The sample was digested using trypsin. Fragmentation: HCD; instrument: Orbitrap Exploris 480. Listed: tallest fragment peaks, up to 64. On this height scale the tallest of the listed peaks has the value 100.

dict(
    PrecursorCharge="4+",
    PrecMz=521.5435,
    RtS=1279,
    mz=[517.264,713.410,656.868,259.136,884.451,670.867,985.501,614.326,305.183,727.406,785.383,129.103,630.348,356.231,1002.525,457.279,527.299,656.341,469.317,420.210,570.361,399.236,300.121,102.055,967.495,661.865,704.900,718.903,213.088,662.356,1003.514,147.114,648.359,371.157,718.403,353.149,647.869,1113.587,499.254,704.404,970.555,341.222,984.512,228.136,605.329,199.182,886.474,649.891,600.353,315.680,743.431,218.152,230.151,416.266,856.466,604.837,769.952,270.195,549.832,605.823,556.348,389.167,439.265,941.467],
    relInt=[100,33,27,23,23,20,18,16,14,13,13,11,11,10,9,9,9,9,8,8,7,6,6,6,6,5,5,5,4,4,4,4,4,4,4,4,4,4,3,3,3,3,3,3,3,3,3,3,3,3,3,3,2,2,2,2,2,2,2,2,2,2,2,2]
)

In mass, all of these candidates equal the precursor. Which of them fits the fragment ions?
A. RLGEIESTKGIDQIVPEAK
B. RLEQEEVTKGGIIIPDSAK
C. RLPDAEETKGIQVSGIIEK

The answer is RLEQEEVTKGGIIIPDSAK, option B.

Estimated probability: 0.99
What each peak is:
  102.06 immonium E
  129.10 y1-H2O
  147.11 y1
  213.09 int(PD)
  218.15 y2
  228.14 int(GGI)
  230.15 int(TK)
  259.14 y5++
  270.20 b2
  300.12 int(PDS)
  305.18 y3
  315.68 y6++
  341.22 int(GGII)
  356.23 int(KGGI)
  371.16 int(PDSA)
  399.24 b3
  420.21 y4
  457.28 y9++
  499.25 y5-H2O
  517.26 y5
  527.30 b4
  549.83 y11++
  600.35 y12++
  605.33 y17+++
  614.33 b11++
  630.35 y6
  649.89 y13++
  656.34 b5
  661.87 b12-H2O++
  662.36 b12-NH3++
  670.87 b12++
  718.40 b13-H2O++
  718.90 b13-NH3++
  727.41 b13++
  743.43 y7
  785.38 b6
  884.45 b7
  967.50 b8-H2O
  970.56 y10
  985.50 b8
  1113.59 b9